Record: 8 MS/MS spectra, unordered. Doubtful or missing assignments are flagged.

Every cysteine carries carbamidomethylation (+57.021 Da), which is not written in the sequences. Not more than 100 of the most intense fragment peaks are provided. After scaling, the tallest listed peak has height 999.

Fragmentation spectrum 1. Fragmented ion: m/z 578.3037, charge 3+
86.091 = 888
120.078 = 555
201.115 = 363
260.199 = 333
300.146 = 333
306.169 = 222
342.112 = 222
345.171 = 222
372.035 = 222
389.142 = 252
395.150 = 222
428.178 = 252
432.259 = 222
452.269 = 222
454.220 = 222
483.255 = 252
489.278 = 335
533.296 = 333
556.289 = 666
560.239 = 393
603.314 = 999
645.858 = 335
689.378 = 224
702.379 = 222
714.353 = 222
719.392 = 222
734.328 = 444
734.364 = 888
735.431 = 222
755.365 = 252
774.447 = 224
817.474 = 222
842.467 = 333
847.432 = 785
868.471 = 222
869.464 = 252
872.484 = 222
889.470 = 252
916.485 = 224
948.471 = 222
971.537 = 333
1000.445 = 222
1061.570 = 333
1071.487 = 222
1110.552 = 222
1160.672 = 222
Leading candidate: DALCLVLTIMNGGDLK, weak; alternatively DALCLVLTLMNGGDLK, weak
I/L variants: identical fragment masses.
Precursor neutral mass: 1731.889 Da
Fragment ions (first sequence):
y2 260.199
y5 489.278
y6 603.314
y7 734.364
y8 847.432
b8-H2O 868.471
y9 948.471
y10 1061.570

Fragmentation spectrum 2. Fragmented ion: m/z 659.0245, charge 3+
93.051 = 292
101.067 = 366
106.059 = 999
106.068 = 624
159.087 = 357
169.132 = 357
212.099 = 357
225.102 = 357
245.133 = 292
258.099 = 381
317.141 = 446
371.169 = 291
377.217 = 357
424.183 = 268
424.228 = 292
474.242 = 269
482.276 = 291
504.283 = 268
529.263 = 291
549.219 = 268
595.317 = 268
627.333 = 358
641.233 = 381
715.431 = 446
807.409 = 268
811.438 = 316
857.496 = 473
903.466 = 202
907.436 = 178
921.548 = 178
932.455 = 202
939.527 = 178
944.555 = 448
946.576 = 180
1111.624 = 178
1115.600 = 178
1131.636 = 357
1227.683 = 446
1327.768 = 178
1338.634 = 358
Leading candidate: IMYAAVVPWSAAVEQLVK, strong
Chemical formula: C93H147N21O24S
Intensity explained: 16%
Protein: Kinetochore-associated protein 1 (KNTC1, P50748)
Position in protein: 803-820
Precursor neutral mass: 1974.052 Da
Fragment ions:
b2 245.133
y6 715.431
y8 857.496
y9 944.555
y11 1227.683

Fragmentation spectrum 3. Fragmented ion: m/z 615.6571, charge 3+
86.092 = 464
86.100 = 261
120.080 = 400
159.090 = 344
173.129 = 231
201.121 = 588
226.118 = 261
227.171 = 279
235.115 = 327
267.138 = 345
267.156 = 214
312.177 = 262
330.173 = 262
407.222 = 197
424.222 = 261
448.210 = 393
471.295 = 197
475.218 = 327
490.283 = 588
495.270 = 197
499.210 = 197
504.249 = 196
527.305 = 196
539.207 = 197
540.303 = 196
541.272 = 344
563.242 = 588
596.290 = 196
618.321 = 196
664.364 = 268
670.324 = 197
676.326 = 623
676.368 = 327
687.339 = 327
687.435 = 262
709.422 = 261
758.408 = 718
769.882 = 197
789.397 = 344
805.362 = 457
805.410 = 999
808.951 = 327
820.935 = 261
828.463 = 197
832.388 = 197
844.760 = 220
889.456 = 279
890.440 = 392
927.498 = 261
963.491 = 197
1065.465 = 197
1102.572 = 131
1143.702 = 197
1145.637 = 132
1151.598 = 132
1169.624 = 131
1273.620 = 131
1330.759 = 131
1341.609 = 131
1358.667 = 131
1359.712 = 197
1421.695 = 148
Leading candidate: VLPGAFDNLLEWPFAR, strong
Chemical formula: C89H129N21O22
Intensity explained: 22%
Protein: TNF receptor-associated factor 4 (TRAF4, Q9BUZ4)
Position in protein: 369-384
Precursor neutral mass: 1843.949 Da
Fragment ions:
immonium L/I 86.100
immonium F 120.080
immonium W 159.090
y5-NH3++ 330.173
y4 490.283
y5 676.368
y6 805.410
b9 927.498
y9 1145.637
b11-H2O 1151.598
b11 1169.624

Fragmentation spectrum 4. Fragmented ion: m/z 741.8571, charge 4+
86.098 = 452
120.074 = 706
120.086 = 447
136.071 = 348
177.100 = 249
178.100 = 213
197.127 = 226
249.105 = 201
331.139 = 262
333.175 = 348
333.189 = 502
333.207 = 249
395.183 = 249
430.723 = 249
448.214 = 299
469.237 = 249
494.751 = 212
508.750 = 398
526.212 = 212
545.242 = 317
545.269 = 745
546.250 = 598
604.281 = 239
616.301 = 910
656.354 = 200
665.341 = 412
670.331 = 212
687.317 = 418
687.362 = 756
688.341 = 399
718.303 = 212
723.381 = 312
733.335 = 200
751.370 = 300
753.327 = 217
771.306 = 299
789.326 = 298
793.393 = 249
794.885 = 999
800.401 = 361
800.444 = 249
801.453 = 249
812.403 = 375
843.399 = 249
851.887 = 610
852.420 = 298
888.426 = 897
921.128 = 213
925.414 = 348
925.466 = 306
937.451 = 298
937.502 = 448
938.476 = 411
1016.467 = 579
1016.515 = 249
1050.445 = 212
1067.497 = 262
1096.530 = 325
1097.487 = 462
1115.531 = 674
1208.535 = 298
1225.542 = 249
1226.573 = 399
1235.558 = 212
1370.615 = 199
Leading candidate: GFFTQHAVQVFNSYIQCHLAAPDGTR, strong
Chemical formula: C133H194N38O38S
Intensity explained: 39%
Protein: Exportin-4 (XPO4, Q9C0E2)
Position in protein: 423-448
Precursor neutral mass: 2963.399 Da
Fragment ions:
immonium L/I 86.098
a2 177.100
y3 333.189
b7++ 395.183
y4 448.214
y9++ 469.237
b9++ 508.750
y5 545.269
y11-H2O++ 604.281
y6 616.301
y13++ 751.370
y14++ 794.885
y15-NH3++ 843.399
y15++ 851.887
b8 888.426
b16-H2O++ 925.466
y9 937.502
b9 1016.515
y20-NH3++ 1115.531
y11-NH3 1208.535

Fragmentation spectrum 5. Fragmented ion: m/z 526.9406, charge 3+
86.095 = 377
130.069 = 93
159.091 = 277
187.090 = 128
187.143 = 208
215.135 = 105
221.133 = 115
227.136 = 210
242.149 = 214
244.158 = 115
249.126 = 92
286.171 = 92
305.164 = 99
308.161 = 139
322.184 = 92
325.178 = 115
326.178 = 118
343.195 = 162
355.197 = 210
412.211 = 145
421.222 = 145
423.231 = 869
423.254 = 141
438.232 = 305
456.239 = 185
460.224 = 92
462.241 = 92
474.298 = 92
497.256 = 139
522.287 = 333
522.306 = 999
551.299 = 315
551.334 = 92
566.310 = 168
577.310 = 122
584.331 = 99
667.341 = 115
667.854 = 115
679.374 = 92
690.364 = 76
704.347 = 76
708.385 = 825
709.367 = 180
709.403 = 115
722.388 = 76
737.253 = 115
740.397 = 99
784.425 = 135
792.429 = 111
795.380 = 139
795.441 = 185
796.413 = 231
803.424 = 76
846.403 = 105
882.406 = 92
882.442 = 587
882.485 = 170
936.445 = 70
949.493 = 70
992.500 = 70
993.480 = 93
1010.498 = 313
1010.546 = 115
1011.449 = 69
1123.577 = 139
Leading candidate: [Acetyl]-ALQTLQSSWVTFR, very strong
Chemical formula: C72H111N19O21
Intensity explained: 54%
Protein: Phosphatidate cytidylyltransferase, mitochondrial (TAMM41, Q96BW9)
Position in protein: 2-14
Precursor neutral mass: 1577.800 Da
Fragment ions:
immonium L/I 86.095
immonium W 159.091
b2 227.136
int LQ 242.149
y2-NH3 305.164
y2 322.184
int LQT 343.195
b3 355.197
y3 423.231
b4-H2O 438.232
b4 456.239
y4 522.306
y11-H2O++ 667.854
b6-H2O 679.374
y5-H2O 690.364
y5 708.385
b7 784.425
y7 882.442
y8-H2O 992.500
y8-NH3 993.480
y8 1010.498
y9 1123.577

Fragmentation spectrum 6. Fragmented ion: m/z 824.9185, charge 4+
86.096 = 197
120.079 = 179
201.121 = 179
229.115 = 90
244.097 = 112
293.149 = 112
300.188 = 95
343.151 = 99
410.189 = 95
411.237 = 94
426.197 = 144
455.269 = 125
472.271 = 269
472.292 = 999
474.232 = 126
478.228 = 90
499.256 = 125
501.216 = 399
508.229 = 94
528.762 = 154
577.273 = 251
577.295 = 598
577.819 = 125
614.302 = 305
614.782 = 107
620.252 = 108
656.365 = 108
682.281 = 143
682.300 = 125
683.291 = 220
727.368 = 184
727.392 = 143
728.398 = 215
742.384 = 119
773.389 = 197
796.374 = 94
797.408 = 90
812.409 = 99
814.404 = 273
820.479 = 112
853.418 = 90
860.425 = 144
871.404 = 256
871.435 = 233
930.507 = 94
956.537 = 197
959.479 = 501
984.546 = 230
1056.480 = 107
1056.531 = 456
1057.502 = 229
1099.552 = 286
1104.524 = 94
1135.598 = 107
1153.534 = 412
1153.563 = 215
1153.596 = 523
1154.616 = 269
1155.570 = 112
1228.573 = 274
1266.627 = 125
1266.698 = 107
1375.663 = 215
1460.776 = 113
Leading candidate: DRNDLLSGIDEFLDQVTVLPPGEWDPSIR, strong
Chemical formula: C146H226N38O49
Intensity explained: 48%
Protein: Sodium bicarbonate cotransporter 3 (SLC4A7, Q9Y6M7)
Position in protein: 506-534
Precursor neutral mass: 3295.645 Da
Fragment ions:
immonium L/I 86.096
immonium F 120.079
y4-NH3 455.269
y4 472.292
b4 501.216
y9++ 528.762
y10++ 577.295
b5 614.302
b11++ 614.782
b6 727.368
y6 773.389
b7 814.404
b8-H2O 853.418
b8 871.435
y8 959.479
y9 1056.531
b10 1099.552
y10 1153.563
b11 1228.573
y11 1266.627
b12 1375.663

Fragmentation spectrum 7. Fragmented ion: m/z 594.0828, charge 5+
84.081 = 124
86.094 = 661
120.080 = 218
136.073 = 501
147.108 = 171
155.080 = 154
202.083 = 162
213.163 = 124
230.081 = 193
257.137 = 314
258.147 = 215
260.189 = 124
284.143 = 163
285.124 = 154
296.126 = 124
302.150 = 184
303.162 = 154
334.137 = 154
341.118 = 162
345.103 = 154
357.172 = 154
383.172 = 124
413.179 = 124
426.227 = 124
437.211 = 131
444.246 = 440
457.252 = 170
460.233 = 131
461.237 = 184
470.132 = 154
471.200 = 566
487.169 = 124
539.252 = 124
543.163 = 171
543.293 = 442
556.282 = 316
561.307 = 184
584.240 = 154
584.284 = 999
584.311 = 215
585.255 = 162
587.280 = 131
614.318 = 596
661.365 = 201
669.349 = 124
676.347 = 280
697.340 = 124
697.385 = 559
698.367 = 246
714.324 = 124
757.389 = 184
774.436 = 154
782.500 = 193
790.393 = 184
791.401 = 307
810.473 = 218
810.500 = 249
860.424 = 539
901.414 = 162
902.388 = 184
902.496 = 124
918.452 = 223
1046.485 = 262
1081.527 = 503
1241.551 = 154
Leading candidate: HFADLLPGFLQAVNDSCYQNDDSVLK, strong
Chemical formula: C131H196N34O43S
Intensity explained: 38%
Protein: Importin-5 (IPO5, O00410)
Position in protein: 213-238
Precursor neutral mass: 2965.378 Da
Fragment ions:
immonium K-NH3 84.081
immonium L/I 86.094
immonium F 120.080
immonium Y 136.073
a2 257.137
int PGF 302.150
int NDD 345.103
b8++ 426.227
b4 471.200
int PGFLQ 543.293
b5 584.284
y6 676.347
y7 790.393
y8-NH3 901.414
y8 918.452
y9 1081.527
y10 1241.551

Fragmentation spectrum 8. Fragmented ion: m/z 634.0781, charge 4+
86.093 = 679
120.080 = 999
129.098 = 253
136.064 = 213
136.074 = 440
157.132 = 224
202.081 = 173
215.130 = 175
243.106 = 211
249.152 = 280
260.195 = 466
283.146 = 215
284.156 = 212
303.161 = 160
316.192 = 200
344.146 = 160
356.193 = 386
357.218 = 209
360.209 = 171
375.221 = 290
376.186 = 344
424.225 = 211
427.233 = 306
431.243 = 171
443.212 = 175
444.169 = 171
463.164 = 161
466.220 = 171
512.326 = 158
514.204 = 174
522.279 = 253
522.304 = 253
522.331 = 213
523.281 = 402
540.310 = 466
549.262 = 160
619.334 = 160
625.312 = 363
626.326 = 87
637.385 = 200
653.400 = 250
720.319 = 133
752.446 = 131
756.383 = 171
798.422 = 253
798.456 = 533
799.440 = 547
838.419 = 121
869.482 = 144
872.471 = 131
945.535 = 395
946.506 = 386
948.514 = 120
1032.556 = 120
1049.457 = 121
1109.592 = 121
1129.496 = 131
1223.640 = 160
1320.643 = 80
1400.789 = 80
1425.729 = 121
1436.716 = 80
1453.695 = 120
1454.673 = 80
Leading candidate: LANQLLTDLVDDNYFYLFDLK, strong
Chemical formula: C119H177N25O36
Intensity explained: 37%
Protein: Pre-mRNA-processing-splicing factor 8 (PRPF8, Q6P2Q9)
Position in protein: 241-261
Precursor neutral mass: 2532.283 Da
Fragment ions:
immonium F 120.080
immonium Y 136.074
a2 157.132
y2 260.195
int NQL 356.193
y3-H2O 357.218
y3 375.221
int LFD 376.186
int FYL 424.225
b4 427.233
int DLVD 443.212
b5-H2O 522.304
b5-NH3 523.281
b5 540.310
b6 653.400
b8 869.482
b13 1425.729

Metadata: Organism of origin: Homo sapiens. Digestion was done with trypsin. Spectrometer: TripleTOF 5600.